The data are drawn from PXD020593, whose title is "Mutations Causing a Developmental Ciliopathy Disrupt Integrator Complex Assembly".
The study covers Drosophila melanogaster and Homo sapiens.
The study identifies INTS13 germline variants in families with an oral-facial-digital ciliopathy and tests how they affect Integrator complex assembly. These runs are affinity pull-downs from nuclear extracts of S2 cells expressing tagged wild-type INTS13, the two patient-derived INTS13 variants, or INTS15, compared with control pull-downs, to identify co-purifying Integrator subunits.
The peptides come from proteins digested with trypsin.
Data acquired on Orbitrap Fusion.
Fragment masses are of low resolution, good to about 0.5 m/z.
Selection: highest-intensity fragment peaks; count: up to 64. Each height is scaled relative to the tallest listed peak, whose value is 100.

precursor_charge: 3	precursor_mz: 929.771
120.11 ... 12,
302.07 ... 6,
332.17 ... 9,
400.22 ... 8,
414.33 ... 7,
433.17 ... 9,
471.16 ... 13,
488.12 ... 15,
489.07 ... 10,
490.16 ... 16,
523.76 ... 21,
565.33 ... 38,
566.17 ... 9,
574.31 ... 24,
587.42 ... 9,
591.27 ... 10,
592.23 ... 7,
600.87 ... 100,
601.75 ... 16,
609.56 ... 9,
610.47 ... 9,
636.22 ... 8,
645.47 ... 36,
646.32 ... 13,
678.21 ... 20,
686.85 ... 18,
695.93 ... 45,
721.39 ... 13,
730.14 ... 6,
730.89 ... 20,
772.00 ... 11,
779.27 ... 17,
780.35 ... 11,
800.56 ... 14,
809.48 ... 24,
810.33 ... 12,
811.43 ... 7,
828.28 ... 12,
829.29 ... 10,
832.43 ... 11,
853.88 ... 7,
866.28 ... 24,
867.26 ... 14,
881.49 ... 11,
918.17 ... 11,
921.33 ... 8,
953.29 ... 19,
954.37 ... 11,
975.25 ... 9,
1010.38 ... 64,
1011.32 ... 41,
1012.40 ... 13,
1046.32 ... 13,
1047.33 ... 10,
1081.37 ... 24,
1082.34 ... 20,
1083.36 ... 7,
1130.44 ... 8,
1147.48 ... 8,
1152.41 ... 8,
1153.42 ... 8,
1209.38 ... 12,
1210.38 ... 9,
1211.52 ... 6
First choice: TPSGQTQQFATAATSTGAAGSSTSTGTGQK - 98%
Formula: C112H183N35O48
Calculated monoisotopic mass: 2786.2955 Da
Intensity explained: 50%
Backbone bonds with an ion: 19 of 29
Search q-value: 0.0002
Measured neutral mass: 2786.291 Da
Order taken from the database: T1-Q5, T6-Q8, S15-T16, G28-K30
Ions assigned: 332.17 y_3+, 433.17 y_4+, 471.16 b_5+, 490.16 y_5+, 591.27 y_6+, 645.47 b_13++, 678.21 y_7+, 695.93 b_14++, 730.14 b_15-H2O++, 779.27 y_8+, 809.48 b_17-H2O++, 828.28 b_8+, 853.88 b_18++, 866.28 y_9+, 867.26 y_9+ M+1, 953.29 y_10+, 954.37 y_10+ M+1, 975.25 b_9+, 1010.38 y_11+, 1011.32 y_11+ M+1, 1046.32 b_10+, 1047.33 b_10+ M+1, 1081.37 y_12+, 1082.34 y_12+ M+1, 1130.44 b_11-NH3+, 1147.48 b_11+, 1152.41 y_13+, 1209.38 y_14+, 1210.38 y_14+ M+1